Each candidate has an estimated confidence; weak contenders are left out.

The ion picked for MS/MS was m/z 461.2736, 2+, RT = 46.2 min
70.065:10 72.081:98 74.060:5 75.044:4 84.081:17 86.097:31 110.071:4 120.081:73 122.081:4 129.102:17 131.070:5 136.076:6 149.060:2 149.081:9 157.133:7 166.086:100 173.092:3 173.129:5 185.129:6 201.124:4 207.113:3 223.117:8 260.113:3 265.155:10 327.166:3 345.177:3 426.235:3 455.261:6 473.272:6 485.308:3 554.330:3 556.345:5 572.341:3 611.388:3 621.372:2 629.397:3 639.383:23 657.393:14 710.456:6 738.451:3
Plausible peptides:
* LAKTAATVF, 99%
Explained intensity: 79%; Bonds covered: 5 of 8; Protein's organism: Homo sapiens; Measured neutral mass: 920.533 Da; Residues the ladder does not order: L1-A2, K3-A5
Peaks accounted for: V immonium (72.081); T immonium (74.060); K-NH3 immonium (84.081); L/I immonium (86.097); F immonium (120.081); a2+ (157.133); y1+ (166.086); int TA (173.092); int TV-CO (173.129); b2+ (185.129); int TV (201.124); y2+ (265.155); int TAAT (345.177); b5+ (485.308); b6+ (556.345); a7+ (629.397); b7-H2O+ (639.383); b7+ (657.393); b8-H2O+ (738.451)

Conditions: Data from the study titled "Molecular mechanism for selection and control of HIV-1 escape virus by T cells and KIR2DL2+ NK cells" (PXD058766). The study's record names Homo sapiens and Human immunodeficiency virus 1. Sample conditions: strain: CD4.221-C*12:02; material: B lymphoblastoid cells; treatment: HIV-1 NL4-3 PolV472A infection; genotype: virus Pol V472A mutant; time: 3 days post infection; extract: HLA class I peptides (W6/32 immunoprecipitation); fraction: even fraction pool. There was no protease digestion in this experiment. The experiment used Q Exactive HF as its mass spectrometer.